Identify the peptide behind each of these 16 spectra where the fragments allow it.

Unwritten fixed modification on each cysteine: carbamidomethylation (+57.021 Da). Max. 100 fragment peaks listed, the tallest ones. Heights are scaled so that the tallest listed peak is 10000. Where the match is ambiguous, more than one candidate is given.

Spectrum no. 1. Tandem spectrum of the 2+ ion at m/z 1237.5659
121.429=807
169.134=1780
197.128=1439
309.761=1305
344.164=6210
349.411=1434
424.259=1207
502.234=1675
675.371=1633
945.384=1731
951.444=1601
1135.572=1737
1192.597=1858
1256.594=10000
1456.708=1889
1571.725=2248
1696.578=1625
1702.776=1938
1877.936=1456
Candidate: GVPVM(+15.99)ASNMDTVGTFEM(+15.99)AQELSK
Match probability: 85%
Also possible: other (prob. 15%)
Monoisotopic mass: 2473.1175 Da | Precursor error: -0.1 ppm
Fragment assignments: [(169.13, "internal VP-CO"), (197.13, "internal VP"), (344.16, "internal PVM(+15.99)"), (502.23, "internal PVM(+15.99)AS"), (675.37, "y6"), (951.44, "y8"), (1135.57, "y10-CH4SO"), (1192.60, "y11-CH4SO"), (1256.59, "y11"), (1456.71, "y13"), (1571.73, "y14"), (1702.78, "y15")]

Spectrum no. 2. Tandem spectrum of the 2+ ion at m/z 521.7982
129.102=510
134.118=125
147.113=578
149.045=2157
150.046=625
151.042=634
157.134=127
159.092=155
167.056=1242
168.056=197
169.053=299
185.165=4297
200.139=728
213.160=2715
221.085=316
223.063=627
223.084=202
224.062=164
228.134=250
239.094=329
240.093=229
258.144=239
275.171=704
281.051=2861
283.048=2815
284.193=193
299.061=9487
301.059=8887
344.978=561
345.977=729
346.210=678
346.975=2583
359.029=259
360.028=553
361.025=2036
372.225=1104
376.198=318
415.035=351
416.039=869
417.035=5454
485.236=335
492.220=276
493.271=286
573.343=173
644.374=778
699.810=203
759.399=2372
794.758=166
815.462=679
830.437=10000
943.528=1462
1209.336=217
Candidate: VLADANLAQK
Match probability: 99%
Monoisotopic mass: 1041.5819 Da | Precursor error: -0.0 ppm
Fragment assignments: [(129.10, "y1-H2O"), (147.11, "y1"), (185.17, "a2"), (213.16, "b2"), (258.14, "y2-NH3"), (275.17, "y2"), (284.19, "b3"), (346.21, "y3"), (573.34, "y5"), (644.37, "y6"), (759.40, "y7"), (830.44, "y8"), (943.53, "y9")]

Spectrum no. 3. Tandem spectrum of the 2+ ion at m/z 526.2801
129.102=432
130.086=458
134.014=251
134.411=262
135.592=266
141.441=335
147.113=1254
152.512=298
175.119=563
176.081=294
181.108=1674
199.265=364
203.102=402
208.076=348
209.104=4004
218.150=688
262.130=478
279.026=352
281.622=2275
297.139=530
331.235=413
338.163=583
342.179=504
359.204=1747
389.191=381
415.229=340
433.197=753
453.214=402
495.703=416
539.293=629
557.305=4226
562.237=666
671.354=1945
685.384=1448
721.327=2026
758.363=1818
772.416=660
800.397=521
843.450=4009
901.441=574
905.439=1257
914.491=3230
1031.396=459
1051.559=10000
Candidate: HAASPEQLAK
Match probability: 99%
Monoisotopic mass: 1050.5458 Da | Precursor error: -0.2 ppm
Fragment assignments: [(129.10, "y1-H2O"), (130.09, "y1-NH3"), (147.11, "y1"), (181.11, "a2"), (209.10, "b2"), (218.15, "y2"), (262.13, "b3-H2O"), (297.14, "b6²⁺"), (331.24, "y3"), (685.38, "y6"), (721.33, "b7"), (772.42, "y7"), (843.45, "y8"), (905.44, "b9"), (914.49, "y9"), (1051.56, "parent")]

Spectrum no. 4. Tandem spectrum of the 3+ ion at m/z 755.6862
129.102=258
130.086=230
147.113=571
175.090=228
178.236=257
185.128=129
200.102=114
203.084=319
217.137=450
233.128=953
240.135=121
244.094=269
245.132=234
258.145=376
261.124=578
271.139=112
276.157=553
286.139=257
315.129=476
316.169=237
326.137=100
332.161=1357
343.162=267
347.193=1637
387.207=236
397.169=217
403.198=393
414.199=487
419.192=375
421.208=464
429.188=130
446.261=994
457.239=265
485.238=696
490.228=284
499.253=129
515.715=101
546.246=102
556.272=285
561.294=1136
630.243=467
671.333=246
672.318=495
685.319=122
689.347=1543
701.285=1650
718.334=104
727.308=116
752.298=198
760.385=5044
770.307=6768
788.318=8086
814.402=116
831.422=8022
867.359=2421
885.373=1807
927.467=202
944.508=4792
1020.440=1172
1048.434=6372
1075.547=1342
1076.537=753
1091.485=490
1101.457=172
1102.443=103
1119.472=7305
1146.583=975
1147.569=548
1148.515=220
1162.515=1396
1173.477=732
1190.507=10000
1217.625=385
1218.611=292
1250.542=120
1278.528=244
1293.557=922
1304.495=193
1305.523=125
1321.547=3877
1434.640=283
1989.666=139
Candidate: GEDVIDCCIKMDTLEIEPK
Match probability: 50%
Also possible: GEDVIDCCIKMDTLEIPEK (prob. 5%); other (prob. 45%)
The order of two neighbouring residues is in doubt.
Fragment assignments for the leading candidate: [(129.10, "y1-H2O"), (130.09, "y1-NH3"), (147.11, "y1"), (927.47, "y8-NH3"), (944.51, "y8"), (1075.55, "y9"), (1173.48, "b10-NH3"), (1190.51, "b10"), (1321.55, "b11")]

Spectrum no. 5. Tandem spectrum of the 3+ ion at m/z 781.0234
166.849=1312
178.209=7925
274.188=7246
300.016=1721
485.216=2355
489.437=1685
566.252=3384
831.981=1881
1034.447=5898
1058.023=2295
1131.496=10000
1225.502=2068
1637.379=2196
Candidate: GLPGCGIPESELPPCWSDDVR
Match probability: 60%
Also possible: other (prob. 40%)
Fragment assignments: [(274.19, "y2"), (485.22, "b5"), (566.25, "y9²⁺"), (1034.45, "y8"), (1131.50, "y9")]

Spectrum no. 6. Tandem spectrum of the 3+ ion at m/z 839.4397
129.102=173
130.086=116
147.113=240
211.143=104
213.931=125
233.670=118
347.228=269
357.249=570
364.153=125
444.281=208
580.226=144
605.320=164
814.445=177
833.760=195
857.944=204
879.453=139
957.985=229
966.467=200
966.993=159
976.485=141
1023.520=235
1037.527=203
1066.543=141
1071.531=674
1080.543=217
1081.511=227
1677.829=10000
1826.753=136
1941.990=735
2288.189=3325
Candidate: IDLRDDRETLSLLSEQGMSPLK
Match probability: 90%
Monoisotopic mass: 2515.2952 Da | Precursor error: +0.8 ppm
Fragment assignments: [(129.10, "y1-H2O"), (130.09, "y1-NH3"), (147.11, "y1"), (357.25, "y3"), (444.28, "y4"), (605.32, "b10-H2O²⁺"), (814.45, "b14²⁺"), (833.76, "parent-NH3³⁺"), (976.49, "y9"), (1080.54, "b19²⁺"), (1941.99, "b17"), (2288.19, "y20")]

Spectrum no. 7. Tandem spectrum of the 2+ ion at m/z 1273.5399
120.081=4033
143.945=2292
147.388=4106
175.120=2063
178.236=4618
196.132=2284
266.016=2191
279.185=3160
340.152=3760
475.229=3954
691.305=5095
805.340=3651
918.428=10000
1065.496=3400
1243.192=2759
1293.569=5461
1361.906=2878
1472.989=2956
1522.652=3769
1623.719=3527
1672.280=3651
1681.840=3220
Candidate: (-17.03)-QEVFSDSFTNDNNFLNSEANDR
Match probability: 90%
Monoisotopic mass: 2545.0630 Da | Precursor error: +0.9 ppm
Fragment assignments: [(120.08, "imm(F)"), (175.12, "y1"), (340.15, "b3"), (475.23, "y4"), (691.31, "y6"), (805.34, "y7"), (918.43, "y8"), (1065.50, "y9"), (1293.57, "y11"), (1522.65, "y13"), (1623.72, "y14")]

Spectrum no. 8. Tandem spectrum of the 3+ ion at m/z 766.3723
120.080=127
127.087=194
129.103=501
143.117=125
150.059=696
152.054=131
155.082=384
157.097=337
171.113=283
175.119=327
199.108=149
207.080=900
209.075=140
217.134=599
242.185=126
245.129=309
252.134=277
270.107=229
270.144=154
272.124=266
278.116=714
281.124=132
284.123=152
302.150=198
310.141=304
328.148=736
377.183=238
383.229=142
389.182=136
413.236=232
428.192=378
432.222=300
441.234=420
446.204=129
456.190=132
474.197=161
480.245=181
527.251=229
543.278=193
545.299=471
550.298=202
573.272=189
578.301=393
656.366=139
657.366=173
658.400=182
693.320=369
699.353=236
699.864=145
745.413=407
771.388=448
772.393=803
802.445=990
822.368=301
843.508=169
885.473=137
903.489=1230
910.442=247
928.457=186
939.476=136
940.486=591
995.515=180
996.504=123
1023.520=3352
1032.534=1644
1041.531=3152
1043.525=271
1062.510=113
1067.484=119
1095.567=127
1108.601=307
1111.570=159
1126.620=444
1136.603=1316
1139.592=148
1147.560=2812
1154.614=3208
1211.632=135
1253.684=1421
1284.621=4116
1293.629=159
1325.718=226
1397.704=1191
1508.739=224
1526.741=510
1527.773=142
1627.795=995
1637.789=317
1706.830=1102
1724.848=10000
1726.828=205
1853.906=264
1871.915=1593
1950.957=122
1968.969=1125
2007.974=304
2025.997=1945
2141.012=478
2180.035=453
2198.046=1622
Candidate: VGDGPFPTELHDETGSLLQER
Match probability: 99%
Monoisotopic mass: 2296.0972 Da | Precursor error: -0.9 ppm
Fragment assignments: [(120.08, "imm(F)"), (127.09, "internal GP-CO"), (129.10, "a2"), (155.08, "internal GP"), (157.10, "b2"), (171.11, "internal PT-CO"), (175.12, "y1"), (199.11, "internal PT"), (217.13, "internal PF-CO"), (245.13, "internal PF"), (270.11, "internal DGP"), (272.12, "b3"), (302.15, "internal GPF"), (310.14, "internal PTE-H2O"), (328.15, "internal PTE"), (432.22, "y3"), (441.23, "internal PTEL"), (545.30, "y4"), (573.27, "b6"), (693.32, "internal PTELHD"), (699.35, "y12²⁺"), (745.41, "y6"), (802.45, "y7"), (885.47, "y8-H2O"), (903.49, "y8"), (1032.53, "y9"), (1062.51, "y19-NH3²⁺"), (1147.56, "y10"), (1284.62, "y11"), (1397.70, "y12"), (1508.74, "y13-H2O"), (1526.74, "y13"), (1627.80, "y14"), (1706.83, "y15-H2O"), (1724.85, "y15"), (1853.91, "y16-H2O"), (1871.92, "y16"), (1950.96, "y17-H2O"), (1968.97, "y17"), (2007.97, "y18-H2O"), (2026.00, "y18"), (2141.01, "y19"), (2180.04, "y20-H2O"), (2198.05, "y20")]

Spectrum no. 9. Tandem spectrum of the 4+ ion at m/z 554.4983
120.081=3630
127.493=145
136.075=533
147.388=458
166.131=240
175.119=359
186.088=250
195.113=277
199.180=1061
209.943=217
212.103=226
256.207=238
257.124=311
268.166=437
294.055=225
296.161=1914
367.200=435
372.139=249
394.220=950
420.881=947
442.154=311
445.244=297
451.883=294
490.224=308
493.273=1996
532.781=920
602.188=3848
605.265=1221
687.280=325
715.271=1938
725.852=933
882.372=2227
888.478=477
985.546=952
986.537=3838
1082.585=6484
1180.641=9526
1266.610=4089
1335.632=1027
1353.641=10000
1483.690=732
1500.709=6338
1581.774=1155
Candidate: CPNDDIFSSDEDRKPTYR
Match probability: 90%
Monoisotopic mass: 2213.9648 Da | Precursor error: -0.3 ppm
Fragment assignments: [(120.08, "imm(F)"), (136.08, "imm(Y)"), (175.12, "y1"), (212.10, "internal PN"), (442.15, "internal PNDD"), (451.88, "y11³⁺"), (532.78, "y8²⁺"), (602.19, "b5"), (687.28, "a6"), (715.27, "b6"), (1266.61, "y10"), (1335.63, "y11-H2O"), (1353.64, "y11"), (1483.69, "y12-NH3"), (1500.71, "y12")]

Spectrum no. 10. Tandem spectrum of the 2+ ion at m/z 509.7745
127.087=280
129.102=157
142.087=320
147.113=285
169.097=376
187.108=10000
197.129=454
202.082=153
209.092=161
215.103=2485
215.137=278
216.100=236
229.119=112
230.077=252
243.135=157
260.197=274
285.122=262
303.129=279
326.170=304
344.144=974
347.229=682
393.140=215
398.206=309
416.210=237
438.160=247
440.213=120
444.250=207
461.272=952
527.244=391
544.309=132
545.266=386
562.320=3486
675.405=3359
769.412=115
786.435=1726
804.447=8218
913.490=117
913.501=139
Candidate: DVEITNSLK
Match probability: 99%
Monoisotopic mass: 1017.5342 Da | Precursor error: +0.2 ppm
Fragment assignments: [(129.10, "y1-H2O"), (147.11, "y1"), (187.11, "a2"), (197.13, "internal IT-H2O"), (202.08, "internal NS"), (215.10, "b2"), (215.14, "internal IT"), (216.10, "internal TN"), (229.12, "internal VE"), (243.14, "internal EI"), (260.20, "y2"), (285.12, "internal TNS-H2O"), (303.13, "internal TNS"), (344.14, "b3"), (347.23, "y3"), (444.25, "y4-NH3"), (461.27, "y4"), (544.31, "y5-H2O"), (562.32, "y5"), (675.41, "y6"), (786.44, "y7-H2O"), (804.45, "y7")]

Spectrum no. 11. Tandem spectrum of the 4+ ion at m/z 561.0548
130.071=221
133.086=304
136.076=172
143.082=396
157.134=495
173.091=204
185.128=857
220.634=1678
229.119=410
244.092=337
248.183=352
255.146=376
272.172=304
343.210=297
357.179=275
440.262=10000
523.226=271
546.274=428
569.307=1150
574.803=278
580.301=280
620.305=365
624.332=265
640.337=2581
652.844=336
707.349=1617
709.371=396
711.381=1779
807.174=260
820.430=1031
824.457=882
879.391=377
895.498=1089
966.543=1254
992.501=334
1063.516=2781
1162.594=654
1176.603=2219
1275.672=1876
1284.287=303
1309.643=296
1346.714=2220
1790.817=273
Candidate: ALPHSNSLQDLVAALAAEPAPR
Match probability: 99%
Monoisotopic mass: 2240.1913 Da | Precursor error: -0.6 ppm
Fragment assignments: [(143.08, "internal AA"), (157.13, "a2"), (185.13, "b2"), (220.63, "y4²⁺"), (229.12, "internal DL"), (244.09, "internal QD"), (255.15, "y2-NH3"), (272.17, "y2"), (343.21, "y3"), (357.18, "internal LQD"), (440.26, "y4"), (523.23, "internal PHSNS"), (569.31, "y5"), (580.30, "b11-NH3²⁺"), (620.31, "b6"), (640.34, "y6"), (707.35, "b7"), (709.37, "b14²⁺"), (711.38, "y7"), (820.43, "b8"), (824.46, "y8"), (895.50, "y9"), (966.54, "y10"), (1063.52, "b10"), (1176.60, "b11"), (1275.67, "b12"), (1346.71, "b13")]

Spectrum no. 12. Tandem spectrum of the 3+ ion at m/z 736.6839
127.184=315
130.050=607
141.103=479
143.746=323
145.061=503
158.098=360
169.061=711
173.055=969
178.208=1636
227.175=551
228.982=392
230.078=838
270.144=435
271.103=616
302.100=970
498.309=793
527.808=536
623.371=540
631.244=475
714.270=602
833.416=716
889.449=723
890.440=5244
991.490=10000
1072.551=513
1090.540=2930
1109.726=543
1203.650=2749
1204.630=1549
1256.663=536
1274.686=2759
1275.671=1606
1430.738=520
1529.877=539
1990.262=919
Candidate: (+42.01)-SGDGSGSGSTVALVTGGYDHTIK
Match probability: 90%
Monoisotopic mass: 2207.0342 Da | Precursor error: -2.0 ppm
Fragment assignments: [(130.05, "b1"), (145.06, "internal GS"), (169.06, "b2-H2O"), (173.06, "internal GD"), (230.08, "internal GDG"), (302.10, "b3"), (498.31, "y4"), (833.42, "y7"), (890.44, "y8"), (991.49, "y9"), (1072.55, "y10-H2O"), (1090.54, "y10"), (1203.65, "y11"), (1256.66, "y12-H2O"), (1274.69, "y12")]

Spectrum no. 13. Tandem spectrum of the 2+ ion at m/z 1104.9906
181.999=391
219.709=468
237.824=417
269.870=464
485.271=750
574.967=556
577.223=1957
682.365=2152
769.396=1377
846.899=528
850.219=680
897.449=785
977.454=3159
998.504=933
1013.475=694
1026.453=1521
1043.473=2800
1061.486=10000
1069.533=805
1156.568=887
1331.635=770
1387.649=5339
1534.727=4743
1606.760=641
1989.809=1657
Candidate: ENSADSAFGSSSATGASPVSHSR
Match probability: 90%
Monoisotopic mass: 2207.9679 Da | Precursor error: -0.6 ppm
Fragment assignments: [(682.37, "y6"), (769.40, "y7"), (846.90, "y18²⁺"), (897.45, "y9"), (998.50, "y10"), (1069.53, "y11"), (1156.57, "y12"), (1387.65, "y15"), (1534.73, "y16")]

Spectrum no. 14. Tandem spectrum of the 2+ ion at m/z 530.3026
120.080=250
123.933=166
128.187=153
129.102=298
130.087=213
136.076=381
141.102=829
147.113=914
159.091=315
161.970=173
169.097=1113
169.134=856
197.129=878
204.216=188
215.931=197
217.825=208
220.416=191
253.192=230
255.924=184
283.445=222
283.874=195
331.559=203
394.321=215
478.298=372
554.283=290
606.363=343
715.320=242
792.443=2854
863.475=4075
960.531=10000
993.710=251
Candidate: VPAWQAFLK
Match probability: 99%
Monoisotopic mass: 1058.5913 Da | Precursor error: -0.6 ppm
Fragment assignments: [(120.08, "imm(F)"), (129.10, "y1-H2O"), (130.09, "y1-NH3"), (141.10, "internal PA-CO"), (147.11, "y1"), (159.09, "imm(W)"), (169.10, "internal PA"), (169.13, "a2"), (197.13, "b2"), (478.30, "y4"), (606.36, "y5"), (792.44, "y6"), (863.48, "y7"), (960.53, "y8")]

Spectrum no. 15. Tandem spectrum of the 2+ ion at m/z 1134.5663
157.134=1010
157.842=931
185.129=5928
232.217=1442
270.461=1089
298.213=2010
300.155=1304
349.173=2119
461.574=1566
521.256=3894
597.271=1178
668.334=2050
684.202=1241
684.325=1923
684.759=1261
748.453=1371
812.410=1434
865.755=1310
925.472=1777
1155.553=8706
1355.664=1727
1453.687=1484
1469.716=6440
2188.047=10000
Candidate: IALADDSINSITEQLYTASDK
Match probability: 90%
Monoisotopic mass: 2267.1169 Da | Precursor error: +0.5 ppm
Fragment assignments: [(157.13, "a2"), (185.13, "b2"), (298.21, "b3"), (300.16, "internal LAD"), (349.17, "y3"), (521.26, "y5"), (668.33, "b7-H2O"), (684.33, "y6"), (925.47, "y8"), (1155.55, "y10"), (1355.66, "y12"), (1469.72, "y13")]

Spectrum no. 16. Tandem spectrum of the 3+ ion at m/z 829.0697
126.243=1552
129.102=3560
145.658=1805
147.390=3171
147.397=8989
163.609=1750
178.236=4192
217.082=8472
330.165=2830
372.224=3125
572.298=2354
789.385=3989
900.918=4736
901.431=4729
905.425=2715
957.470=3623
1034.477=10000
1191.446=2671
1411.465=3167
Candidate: SEILELHADDSKIESDTETGPAK
Match probability: 90%
Monoisotopic mass: 2484.1868 Da | Precursor error: +0.2 ppm
Fragment assignments: [(129.10, "y1-H2O"), (217.08, "b2"), (330.17, "b3"), (372.22, "y4"), (572.30, "b5"), (900.92, "y17²⁺"), (905.43, "y9"), (957.47, "y18²⁺"), (1034.48, "y10")]

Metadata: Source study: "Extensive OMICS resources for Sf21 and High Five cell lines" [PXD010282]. The study covers Spodoptera frugiperda and Trichoplusia ni. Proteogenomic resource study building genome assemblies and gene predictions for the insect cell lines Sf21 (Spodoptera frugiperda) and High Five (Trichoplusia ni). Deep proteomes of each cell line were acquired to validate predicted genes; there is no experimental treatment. Enzyme: trypsin. Processing: isotope clusters collapsed and converted to charge 1; other peaks left as measured.